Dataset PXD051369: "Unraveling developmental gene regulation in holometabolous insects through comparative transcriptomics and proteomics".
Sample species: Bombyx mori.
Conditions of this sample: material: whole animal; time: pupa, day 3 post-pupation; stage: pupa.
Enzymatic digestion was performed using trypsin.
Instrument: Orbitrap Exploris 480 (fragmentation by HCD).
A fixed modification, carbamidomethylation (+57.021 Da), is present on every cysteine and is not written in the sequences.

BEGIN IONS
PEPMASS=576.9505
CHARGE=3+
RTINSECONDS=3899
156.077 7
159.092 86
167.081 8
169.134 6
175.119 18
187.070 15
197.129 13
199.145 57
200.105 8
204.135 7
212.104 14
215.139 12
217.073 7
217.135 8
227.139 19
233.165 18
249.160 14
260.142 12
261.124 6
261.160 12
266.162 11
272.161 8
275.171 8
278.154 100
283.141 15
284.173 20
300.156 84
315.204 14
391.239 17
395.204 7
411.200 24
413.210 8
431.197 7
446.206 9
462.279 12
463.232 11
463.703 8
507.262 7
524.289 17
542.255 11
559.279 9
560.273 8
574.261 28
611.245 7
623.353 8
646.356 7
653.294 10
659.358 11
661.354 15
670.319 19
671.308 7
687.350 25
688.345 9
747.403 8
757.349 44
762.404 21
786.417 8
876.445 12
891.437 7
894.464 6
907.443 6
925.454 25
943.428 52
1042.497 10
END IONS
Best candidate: YPNAQLVWSQEEHK
Conf.: 99%
Precursor mass error: +1.7 ppm
Share of listed intensity explained: 38%
Cleavages seen: 10 of 13
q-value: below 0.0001
Annotated peaks: y2+ = 284.173; y3+ = 413.210; y4+ = 542.255; y5+ = 670.319; y6+ = 757.349; y7+ = 943.428; y8+ = 1042.497; b2+ = 261.124; b4+ = 446.206; b5+ = 574.261; b6+ = 687.350; b7+ = 786.417; y2-H2O+ = 266.162; y3-H2O+ = 395.204; y5-NH3+ = 653.294; y7-NH3++ = 463.703; a6+ = 659.358; PNA internal = 283.141; PNAQ internal = 411.200; PNAQLV internal = 623.353; immonium W = 159.092